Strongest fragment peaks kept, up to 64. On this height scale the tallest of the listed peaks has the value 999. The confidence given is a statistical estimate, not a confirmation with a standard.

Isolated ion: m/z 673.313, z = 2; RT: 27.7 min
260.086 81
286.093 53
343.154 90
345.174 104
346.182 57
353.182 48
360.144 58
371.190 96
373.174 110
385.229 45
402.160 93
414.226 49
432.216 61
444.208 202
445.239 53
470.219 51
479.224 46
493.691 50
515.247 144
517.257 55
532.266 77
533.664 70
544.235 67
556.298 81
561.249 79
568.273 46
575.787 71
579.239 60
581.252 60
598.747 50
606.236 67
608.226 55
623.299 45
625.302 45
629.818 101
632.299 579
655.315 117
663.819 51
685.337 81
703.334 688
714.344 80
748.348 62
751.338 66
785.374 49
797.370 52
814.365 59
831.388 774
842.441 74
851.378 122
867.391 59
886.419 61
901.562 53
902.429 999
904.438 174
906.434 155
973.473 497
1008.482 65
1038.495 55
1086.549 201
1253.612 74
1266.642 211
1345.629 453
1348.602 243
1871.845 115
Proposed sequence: SGDLAAQAAEQER, 0.99
Modified residues: none; Calculated monoisotopic mass: 1344.6270 Da; Cleavages seen: 8 of 12; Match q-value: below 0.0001; Taxon: Homo sapiens; Neutral mass: 1344.611 Da
Fragment matches:
260.086 81 b3
286.093 53 ?
343.154 90 ?
345.174 104 a4
346.182 57 ?
353.182 48 ?
360.144 58 ?
371.190 96 int(DLAA)
373.174 110 b4
385.229 45 ?
402.160 93 ?
414.226 49 ?
432.216 61 y3
444.208 202 b5
445.239 53 ?
470.219 51 ?
479.224 46 ?
493.691 50 ?
515.247 144 b6
517.257 55 ?
532.266 77 ?
533.664 70 ?
544.235 67 y4-NH3
556.298 81 ?
561.249 79 ?
568.273 46 ?
575.787 71 ?
579.239 60 ?
581.252 60 ?
598.747 50 ?
606.236 67 ?
608.226 55 ?
623.299 45 ?
625.302 45 b7-H2O
629.818 101 ?
632.299 579 y5
655.315 117 ?
663.819 51 ?
685.337 81 ?
703.334 688 y6
714.344 80 b8
748.348 62 ?
751.338 66 ?
785.374 49 b9
797.370 52 ?
814.365 59 y7-NH3
831.388 774 y7
842.441 74 ?
851.378 122 ?
867.391 59 ?
886.419 61 ?
901.562 53 ?
902.429 999 y8
904.438 174 ?
906.434 155 ?
973.473 497 y9
1008.482 65 ?
1038.495 55 ?
1086.549 201 y10
1253.612 74 ?
1266.642 211 ?
1345.629 453 precursor
1348.602 243 ?
1871.845 115 ?

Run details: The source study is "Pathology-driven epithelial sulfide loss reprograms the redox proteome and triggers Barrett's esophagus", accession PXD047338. The sample analysed here came from Homo sapiens. Experimental condition: material: esophageal biopsy. Digestion protease: trypsin. Instrument = timsTOF Pro 2.